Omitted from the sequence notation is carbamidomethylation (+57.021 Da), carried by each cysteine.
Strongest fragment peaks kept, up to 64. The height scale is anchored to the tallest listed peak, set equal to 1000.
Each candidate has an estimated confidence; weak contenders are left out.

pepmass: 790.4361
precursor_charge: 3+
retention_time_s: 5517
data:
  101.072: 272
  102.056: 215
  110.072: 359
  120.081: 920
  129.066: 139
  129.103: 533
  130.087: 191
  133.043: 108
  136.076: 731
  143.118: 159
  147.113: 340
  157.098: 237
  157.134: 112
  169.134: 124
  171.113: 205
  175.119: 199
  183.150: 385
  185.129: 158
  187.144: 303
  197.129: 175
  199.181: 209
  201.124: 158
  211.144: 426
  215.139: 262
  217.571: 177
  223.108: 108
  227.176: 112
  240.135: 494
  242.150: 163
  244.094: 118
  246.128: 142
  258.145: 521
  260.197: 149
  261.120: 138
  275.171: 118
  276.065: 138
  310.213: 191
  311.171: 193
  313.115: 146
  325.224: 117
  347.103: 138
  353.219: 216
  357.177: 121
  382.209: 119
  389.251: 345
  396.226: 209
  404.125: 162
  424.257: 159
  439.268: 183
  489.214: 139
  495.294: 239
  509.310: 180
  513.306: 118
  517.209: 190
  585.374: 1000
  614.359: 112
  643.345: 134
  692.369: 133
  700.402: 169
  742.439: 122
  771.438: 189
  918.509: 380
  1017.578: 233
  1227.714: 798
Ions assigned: 101.072 int GA-CO; 120.081 immonium F; 129.066 int GA; 129.103 a2; 130.087 y1-NH3; 133.043 immonium C(cam); 143.118 int LG-CO; 147.113 y1; 157.098 b2; 157.134 int IA-CO; 169.134 int PV-CO; 171.113 int LG; 183.150 int IP-CO; 185.129 int IA; 187.144 int TI-CO; 197.129 int PV; 201.124 int VT; 211.144 int IP; 215.139 int TI; 240.135 b3-H2O; 242.150 int ALG; 244.094 int GAD; 258.145 b3; 276.065 int DC; 310.213 int PIV; 347.103 int ADC; 353.219 b4-H2O; 357.177 int LGAD; 389.251 y2; 404.125 int GADC; 424.257 b5-H2O; 439.268 int PVK(+114.04); 495.294 b6-H2O; 513.306 b6; 585.374 y4; 614.359 y10^2; 643.345 int PIVFAD; 700.402 y5; 771.438 y6; 918.509 y7; 1017.578 y8; 1227.714 y10
Match: GVTIAALGADCIPIVFADPVK(+114.04)K
Confidence: 99%
PTMs: a diglycine remnant of ubiquitin on K21 | Formula: C107H177N27O31S | Monoisotopic mass: 2368.2825 Da | Precursor error: +1.7 ppm | Share of listed intensity explained: 73% | Protein: Purine nucleoside phosphorylase LACC1 (LACC1, Q8IV20) | Order taken from the database: G1-V2, I4-A6, L7-I12, P13-I14, P19-V20

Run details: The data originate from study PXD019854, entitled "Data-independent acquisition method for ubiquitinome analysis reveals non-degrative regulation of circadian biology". This one is from Homo sapiens. For digestion, trypsin was used. Acquisition: HCD on Q Exactive.